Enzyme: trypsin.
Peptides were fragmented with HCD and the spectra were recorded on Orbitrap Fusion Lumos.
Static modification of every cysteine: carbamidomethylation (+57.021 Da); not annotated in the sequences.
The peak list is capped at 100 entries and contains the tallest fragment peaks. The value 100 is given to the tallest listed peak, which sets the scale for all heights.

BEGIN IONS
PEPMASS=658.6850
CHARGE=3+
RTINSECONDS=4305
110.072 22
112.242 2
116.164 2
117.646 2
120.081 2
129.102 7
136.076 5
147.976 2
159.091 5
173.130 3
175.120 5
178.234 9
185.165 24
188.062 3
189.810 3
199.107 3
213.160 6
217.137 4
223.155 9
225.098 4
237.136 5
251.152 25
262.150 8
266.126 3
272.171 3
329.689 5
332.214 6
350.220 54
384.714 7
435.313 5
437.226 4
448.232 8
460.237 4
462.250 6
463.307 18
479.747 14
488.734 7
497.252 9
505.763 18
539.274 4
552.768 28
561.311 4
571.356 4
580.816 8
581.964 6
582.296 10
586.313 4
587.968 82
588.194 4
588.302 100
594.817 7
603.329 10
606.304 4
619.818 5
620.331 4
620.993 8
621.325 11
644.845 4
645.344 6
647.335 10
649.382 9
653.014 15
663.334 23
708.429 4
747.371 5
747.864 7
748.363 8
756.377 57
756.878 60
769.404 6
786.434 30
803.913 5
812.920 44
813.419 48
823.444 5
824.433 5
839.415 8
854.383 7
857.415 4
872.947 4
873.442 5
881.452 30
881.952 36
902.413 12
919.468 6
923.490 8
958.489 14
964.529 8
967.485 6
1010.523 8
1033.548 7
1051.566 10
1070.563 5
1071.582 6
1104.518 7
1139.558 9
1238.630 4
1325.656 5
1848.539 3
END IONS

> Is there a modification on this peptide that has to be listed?
Modifications to report: none.

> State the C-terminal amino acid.
Arginine, written R.

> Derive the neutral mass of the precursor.
Result 1973.033 Da; calc: (m/z − 1.00728) × 3.

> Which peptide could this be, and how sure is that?
#1 LVHLWSVESHQPLWSR, probability 99%

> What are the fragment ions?
110.07: imm(H); 159.09: imm(W); 175.12: y1; 185.17: a2; 213.16: b2; 223.16: int. HL-CO; 225.10: int. SH; 237.14: int. VH; 251.15: int. HL; 262.15: y2; 266.13: int. HQ; 329.69: y5^2; 332.21: b3-H2O; 350.22: b3; 384.71: y6-H2O^2; 435.31: a4; 448.23: y3; 462.25: y7^2; 463.31: b4; 497.25: y8-NH3^2; 505.76: y8^2; 561.31: y4; 587.97: y14^3; 588.30: y14^3 13C; 594.82: b10^2; 619.82: y10^2; 620.99: y15^3; 621.33: y15^3 13C; 649.38: b5; 653.01: parent-NH3^3; 663.33: y11^2; 747.37: y12-H2O^2; 747.86: y12-NH3^2; 748.36: y12-NH3^2 13C; 756.38: y12^2; 756.88: y12^2 13C; 769.40: y6-NH3; 786.43: y6; 803.91: y13-H2O^2; 812.92: y13^2; 813.42: y13^2 13C; 872.95: y14-NH3^2; 873.44: y14-NH3^2 13C; 881.45: y14^2; 881.95: y14^2 13C; 923.49: y7; 964.53: b8; 1010.52: y8; 1033.55: b9-H2O; 1051.57: b9; 1139.56: y9; 1238.63: y10; 1325.66: y11